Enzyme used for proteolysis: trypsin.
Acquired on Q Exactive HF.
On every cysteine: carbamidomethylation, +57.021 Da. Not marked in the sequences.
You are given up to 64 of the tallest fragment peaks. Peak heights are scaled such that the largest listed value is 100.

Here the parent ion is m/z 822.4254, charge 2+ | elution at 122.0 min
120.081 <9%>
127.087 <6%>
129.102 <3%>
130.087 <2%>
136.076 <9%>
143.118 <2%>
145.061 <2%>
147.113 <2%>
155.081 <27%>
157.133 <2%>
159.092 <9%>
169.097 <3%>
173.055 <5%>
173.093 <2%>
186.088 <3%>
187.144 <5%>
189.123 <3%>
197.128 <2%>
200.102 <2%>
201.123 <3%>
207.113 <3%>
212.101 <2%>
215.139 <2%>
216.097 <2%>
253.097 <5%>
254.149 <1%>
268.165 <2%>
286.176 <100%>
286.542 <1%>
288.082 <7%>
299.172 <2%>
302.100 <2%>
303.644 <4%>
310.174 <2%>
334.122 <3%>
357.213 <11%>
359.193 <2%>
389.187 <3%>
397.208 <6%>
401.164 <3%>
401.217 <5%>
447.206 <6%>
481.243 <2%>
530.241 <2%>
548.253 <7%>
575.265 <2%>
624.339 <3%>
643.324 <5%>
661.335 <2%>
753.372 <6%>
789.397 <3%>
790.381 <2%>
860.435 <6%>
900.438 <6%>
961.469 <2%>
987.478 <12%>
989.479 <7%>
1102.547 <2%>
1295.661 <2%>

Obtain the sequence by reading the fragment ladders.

At charge 2+, a precursor m/z of 822.4254 gives a neutral mass of 1642.836 Da.

From the C-terminus, the y series, with water plus one proton (19.018) as its origin:
y2 189.123: +170.105 = a mass that would fit A + V, or G + L/I
y3 286.176: +97.053 = P
y4 357.213: +71.037 = A
Mass difference, last y ion to MH+: 1286.63 = a stretch of undetermined residues

b-ion ladder, read starting at the N-terminus, from a single proton (1.007):
b2 215.139: +214.132 = a mass that would fit L/I + T
b3 401.217: +186.078 = W
b4 548.253: +147.036 = M(+15.99)
b5 661.335: +113.082 = L/I
b6 789.397: +128.062 = Q
b7 860.435: +71.038 = A
b8 989.479: +129.044 = E
b9 1102.547: +113.068 = L/I

From b 1102.547, y 357.213 and the neutral mass: 185.09 = a mass that would fit A + N, or G + Q

Together the steps give [214.132 Da]WM(ox)LQAEL[185.09 Da]AP[170.105 Da], with each open stretch written as its mass. Read L as L or I.

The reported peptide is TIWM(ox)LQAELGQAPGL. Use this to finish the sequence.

TI weighs 214.132, for the gap of 214.132.
GQ weighs 185.080, for the gap of 185.09.
GL weighs 170.106, for the gap of 170.105.
Its calculated mass is 1642.839 Da, and the precursor gives 1642.836.

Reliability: high
Marked peaks: 127.087 -> int PG-CO, 155.081 -> int PG, 159.092 -> imm. W, 169.097 -> int AP, 186.088 -> int GQ, 187.144 -> a2, 189.123 -> y2, 197.128 -> b2-H2O, 200.102 -> int QA, 215.139 -> b2, 268.165 -> y3-H2O, 286.176 -> y3, 299.172 -> int LGQ, 334.122 -> int WM(ox), 357.213 -> y4, 389.187 -> int M(ox)LQ, 401.217 -> b3, 447.206 -> int IWM(ox), 530.241 -> b4-H2O, 548.253 -> b4, 575.265 -> int WM(ox)LQ, 643.324 -> b5-H2O, 661.335 -> b5, 789.397 -> b6, 860.435 -> b7, 989.479 -> b8, 1102.547 -> b9